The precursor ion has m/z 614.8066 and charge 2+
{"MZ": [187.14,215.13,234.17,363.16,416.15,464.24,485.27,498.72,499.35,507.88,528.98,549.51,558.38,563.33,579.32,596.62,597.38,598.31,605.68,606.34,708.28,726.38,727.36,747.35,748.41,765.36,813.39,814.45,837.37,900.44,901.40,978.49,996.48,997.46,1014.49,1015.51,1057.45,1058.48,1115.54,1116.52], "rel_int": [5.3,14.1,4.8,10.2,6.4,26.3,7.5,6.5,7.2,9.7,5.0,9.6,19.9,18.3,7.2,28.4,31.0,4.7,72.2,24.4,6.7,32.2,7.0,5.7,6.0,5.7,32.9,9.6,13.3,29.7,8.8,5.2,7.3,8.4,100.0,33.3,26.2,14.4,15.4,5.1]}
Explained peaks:
187.14  a2
215.13  b2
234.17  y2
363.16  y3
416.15  b4
464.24  y4
485.27  b5-H2O
498.72  y9-H2O 2+
507.88  y9 2+
549.51  y10-H2O 2+
558.38  y10 2+
563.33  y5
605.68  precursor-H2O 2+
708.28  y6-H2O
726.38  y6
727.36  y6 isotope
747.35  b7-H2O
748.41  b7-NH3
765.36  b7
813.39  y7
814.45  y7 isotope
900.44  y8
901.40  y8 isotope
978.49  b9-NH3
996.48  y9-H2O
997.46  y9-NH3
1014.49  y9
1015.51  y9 isotope
1115.54  y10
1116.52  y10 isotope
Proposed sequence: ITNSSYVTESK
Probability correct: 99%
Modifications: none; Calculated mass: 1227.5983 Da; Bonds covered: 9 of 10; Protein match: 6-phosphogluconolactonase (SAMN02745229_00043, A0A1M5PNB8); Neutral mass: 1227.599 Da

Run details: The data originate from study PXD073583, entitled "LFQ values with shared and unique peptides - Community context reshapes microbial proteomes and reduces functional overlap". Sample details: medium: YCFA medium. Enzyme used for proteolysis: trypsin. Method used for fragmentation: CID. Fragment m/z values are accurate only to about 0.5.